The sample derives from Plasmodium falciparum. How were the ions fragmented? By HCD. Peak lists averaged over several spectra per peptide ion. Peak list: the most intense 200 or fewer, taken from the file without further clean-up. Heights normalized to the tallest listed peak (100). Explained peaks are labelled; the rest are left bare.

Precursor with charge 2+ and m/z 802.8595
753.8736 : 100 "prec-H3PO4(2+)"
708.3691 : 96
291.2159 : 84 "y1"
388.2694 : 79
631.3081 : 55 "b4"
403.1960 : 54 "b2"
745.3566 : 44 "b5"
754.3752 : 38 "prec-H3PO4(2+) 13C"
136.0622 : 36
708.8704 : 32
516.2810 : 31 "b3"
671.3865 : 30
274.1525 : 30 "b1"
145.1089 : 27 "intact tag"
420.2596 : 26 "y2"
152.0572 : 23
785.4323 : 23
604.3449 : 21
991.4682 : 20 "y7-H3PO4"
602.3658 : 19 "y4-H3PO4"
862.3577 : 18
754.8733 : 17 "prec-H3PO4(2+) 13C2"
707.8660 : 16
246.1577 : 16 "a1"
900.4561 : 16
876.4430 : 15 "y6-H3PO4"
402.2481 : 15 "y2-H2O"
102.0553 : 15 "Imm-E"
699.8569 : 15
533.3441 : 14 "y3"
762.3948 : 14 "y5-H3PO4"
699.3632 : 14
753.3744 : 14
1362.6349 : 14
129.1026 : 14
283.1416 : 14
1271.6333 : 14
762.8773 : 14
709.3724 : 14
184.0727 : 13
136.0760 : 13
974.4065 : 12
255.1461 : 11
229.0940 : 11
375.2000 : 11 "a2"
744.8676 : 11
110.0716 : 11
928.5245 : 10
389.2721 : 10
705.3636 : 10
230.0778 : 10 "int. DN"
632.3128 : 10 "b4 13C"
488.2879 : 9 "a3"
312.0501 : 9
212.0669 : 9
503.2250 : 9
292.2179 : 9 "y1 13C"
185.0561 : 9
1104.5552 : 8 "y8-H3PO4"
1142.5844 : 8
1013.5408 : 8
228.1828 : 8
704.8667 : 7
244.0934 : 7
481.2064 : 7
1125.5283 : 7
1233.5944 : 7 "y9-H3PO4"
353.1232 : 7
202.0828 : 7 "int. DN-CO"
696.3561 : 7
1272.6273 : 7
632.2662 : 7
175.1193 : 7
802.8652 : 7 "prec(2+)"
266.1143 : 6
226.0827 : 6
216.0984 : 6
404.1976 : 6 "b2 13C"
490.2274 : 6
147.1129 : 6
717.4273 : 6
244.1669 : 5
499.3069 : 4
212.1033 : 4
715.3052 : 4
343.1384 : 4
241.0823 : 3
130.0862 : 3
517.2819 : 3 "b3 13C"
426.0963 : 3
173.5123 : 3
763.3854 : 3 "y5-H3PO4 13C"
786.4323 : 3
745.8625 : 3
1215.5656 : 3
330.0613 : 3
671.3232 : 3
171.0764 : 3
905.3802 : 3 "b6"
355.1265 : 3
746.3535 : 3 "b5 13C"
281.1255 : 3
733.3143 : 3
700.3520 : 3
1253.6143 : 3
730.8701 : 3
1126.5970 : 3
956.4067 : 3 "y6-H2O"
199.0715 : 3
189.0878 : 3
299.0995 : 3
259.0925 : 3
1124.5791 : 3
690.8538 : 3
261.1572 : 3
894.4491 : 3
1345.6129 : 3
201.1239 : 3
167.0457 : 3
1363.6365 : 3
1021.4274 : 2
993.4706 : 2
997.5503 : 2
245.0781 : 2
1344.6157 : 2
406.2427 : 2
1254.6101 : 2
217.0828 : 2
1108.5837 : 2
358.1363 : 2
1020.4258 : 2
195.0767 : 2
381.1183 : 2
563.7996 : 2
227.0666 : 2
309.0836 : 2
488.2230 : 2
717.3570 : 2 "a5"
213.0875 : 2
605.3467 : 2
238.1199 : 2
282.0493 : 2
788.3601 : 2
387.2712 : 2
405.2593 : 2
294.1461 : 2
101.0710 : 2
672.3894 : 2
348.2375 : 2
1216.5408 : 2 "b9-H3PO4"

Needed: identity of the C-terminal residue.
Lysine, symbol K.

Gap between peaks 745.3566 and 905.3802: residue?
The separation is 160.0236, consistent with cysteine (C) with carbamidomethylation at residue mass 160.0306.

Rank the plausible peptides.
[iTRAQ4plex]-EEIDNC[Carbamidomethyl]S[Phospho]IEK[iTRAQ4plex], almost certain

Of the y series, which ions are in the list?
y1, y2 and y3.